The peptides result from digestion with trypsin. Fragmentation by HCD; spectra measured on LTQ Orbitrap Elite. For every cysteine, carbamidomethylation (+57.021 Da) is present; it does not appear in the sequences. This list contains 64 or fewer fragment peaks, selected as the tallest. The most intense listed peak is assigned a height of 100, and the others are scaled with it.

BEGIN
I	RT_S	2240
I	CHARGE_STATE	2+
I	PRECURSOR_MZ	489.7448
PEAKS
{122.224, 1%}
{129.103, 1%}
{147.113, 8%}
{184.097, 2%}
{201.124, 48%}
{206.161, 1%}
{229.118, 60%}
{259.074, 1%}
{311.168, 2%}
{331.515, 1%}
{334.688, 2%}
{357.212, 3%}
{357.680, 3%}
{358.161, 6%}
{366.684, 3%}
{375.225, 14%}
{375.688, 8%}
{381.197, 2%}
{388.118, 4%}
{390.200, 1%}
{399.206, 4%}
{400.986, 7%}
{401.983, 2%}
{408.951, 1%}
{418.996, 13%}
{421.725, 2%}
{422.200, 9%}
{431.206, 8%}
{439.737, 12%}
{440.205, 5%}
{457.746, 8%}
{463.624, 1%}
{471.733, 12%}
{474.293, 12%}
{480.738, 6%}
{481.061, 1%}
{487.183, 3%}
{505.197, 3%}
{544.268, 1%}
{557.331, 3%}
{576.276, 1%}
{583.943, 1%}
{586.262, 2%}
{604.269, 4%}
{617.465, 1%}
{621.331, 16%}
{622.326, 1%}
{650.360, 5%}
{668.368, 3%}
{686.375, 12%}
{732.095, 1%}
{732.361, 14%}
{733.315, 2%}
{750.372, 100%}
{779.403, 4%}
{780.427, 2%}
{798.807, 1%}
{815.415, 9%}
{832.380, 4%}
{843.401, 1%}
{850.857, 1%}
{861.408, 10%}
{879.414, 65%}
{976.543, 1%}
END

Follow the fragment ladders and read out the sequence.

The precursor is at m/z 489.7448, its charge is 2+, and its neutral mass is 977.475 Da.

y ladder, read from the C-terminal end, beginning with water plus a proton (19.018):
y1 147.113: +128.095 = K
y(n) 375.225: +228.112 = a gap, perhaps D + L/I, or E + V, or M + P
y(n) 474.293: +99.068 = V
y(n) 621.331: +147.038 = M(+15.99)
y(n) 750.372: +129.041 = E
y(n) 879.414: +129.042 = E
Subtracting the last y ion from MH+: 99.07 = V

The b series goes from the N-terminus, and its starting value is a proton (1.007):
b2 229.118: +228.111 = a gap, perhaps D + L/I, or E + V, or M + P
b3 358.161: +129.043 = E
b4 505.197: +147.036 = M(+15.99)
b5 604.269: +99.072 = V
b(n) 832.380: +228.111 = a gap, perhaps D + L/I, or E + V, or M + P
The whole peptide (MH+ - H2O) lies 128.09 above the last b ion, matching K

Partial sequence: VEEM(+15.99)V(228.111 Da)K.

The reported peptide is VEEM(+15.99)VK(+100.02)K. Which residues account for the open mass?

228.111 Da is K(+100.02), whose residues add up to 228.111.
Whole peptide: calculated 977.474 Da, measured 977.475.

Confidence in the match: 99%
Peak assignments:
750.372 → y5
879.414 → y6
229.118 → b2
201.124 → a2
621.331 → y4
732.361 → y5-18
375.225 → y2
686.375 → y5-64
474.293 → y3
861.408 → y6-18
815.415 → y6-64
457.746 → precursor-64^2
147.113 → y1
431.206 → y6-18^2
375.688 → y5^2
480.738 → precursor-18^2
358.161 → b3
604.269 → b5
832.380 → b6
505.197 → b4
357.212 → y2-18
487.183 → b4-18
366.684 → y5-18^2
557.331 → y4-64
311.168 → y4^2
129.103 → y1-18